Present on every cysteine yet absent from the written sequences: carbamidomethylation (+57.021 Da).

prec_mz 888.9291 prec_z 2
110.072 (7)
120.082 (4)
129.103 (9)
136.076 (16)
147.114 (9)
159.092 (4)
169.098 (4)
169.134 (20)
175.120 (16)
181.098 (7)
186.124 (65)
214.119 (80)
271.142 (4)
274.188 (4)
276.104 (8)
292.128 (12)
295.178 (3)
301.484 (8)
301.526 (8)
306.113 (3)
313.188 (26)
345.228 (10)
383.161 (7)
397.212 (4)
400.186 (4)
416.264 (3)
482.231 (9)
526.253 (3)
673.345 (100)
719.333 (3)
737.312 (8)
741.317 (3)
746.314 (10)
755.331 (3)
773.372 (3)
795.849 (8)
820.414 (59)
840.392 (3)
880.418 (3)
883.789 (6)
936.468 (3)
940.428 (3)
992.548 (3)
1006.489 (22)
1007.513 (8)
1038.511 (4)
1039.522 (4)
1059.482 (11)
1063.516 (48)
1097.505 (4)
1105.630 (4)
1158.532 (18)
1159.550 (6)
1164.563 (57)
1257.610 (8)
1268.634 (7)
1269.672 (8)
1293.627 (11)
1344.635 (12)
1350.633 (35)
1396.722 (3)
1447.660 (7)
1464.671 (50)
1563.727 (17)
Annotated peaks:
mz,ion
175.120,y1 +R
274.188,y2 +V
345.228,y3 +A
416.264,y4 +A
673.345,y6 +PC
820.414,y7 +F
1006.489,y8 +W
1063.516,y9 +G
1164.563,y10 +T
1350.633,y12 +GE
1464.671,y13 +N
1563.727,y14 +V
214.119,b2 +NV
313.188,b3 +V
1447.660,y13-NH3
773.372,y14-H2O++
295.178,b3-H2O
940.428,b9-NH3
186.124,a2
880.418,parent-NH3++
271.142,internal VNG
400.186,internal VNGE
120.082,immonium F
159.092,immonium W
What it could be:
1. NVVNGETGWFPCAAVR - 0.99
Calculated monoisotopic mass: 1775.8413 Da | Protein match: Vav guanine nucleotide exchange factor 1 (LOC107050724, A0A8V0XJF3) | Protein positions: 629-644

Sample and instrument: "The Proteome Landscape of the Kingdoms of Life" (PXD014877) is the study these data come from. Recorded for this sample: organism: Gallus gallus; fraction: high-pH fraction 7. The peptides result from digestion with trypsin. Fragment spectra were generated by HCD and measured on Q Exactive.